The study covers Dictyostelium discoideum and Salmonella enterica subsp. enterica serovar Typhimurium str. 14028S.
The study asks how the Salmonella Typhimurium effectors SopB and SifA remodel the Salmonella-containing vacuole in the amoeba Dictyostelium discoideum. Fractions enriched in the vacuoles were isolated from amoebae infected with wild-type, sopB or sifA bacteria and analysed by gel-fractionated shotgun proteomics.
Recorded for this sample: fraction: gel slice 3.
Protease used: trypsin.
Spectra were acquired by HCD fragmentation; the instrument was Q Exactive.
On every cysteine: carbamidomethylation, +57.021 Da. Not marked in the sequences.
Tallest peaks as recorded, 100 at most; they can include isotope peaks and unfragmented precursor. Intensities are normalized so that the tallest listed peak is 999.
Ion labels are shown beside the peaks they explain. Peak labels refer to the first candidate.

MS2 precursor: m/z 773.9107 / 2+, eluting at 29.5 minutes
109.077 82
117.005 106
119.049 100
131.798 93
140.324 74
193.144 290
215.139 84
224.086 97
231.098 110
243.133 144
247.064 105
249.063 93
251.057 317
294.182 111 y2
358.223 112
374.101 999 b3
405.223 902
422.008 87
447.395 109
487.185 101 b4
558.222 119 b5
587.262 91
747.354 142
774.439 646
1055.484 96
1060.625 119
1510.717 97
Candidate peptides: {"(-17.03)-QDM(+15.99)LALQIIDIFK": "fairly high"}
Calculated monoisotopic mass: 1545.8113 Da
Precursor error: -2.9 ppm
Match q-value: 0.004
Organism: Dictyostelium discoideum
Order not fixed by the main ion series: Q1-M3, L6-I11, F12-K13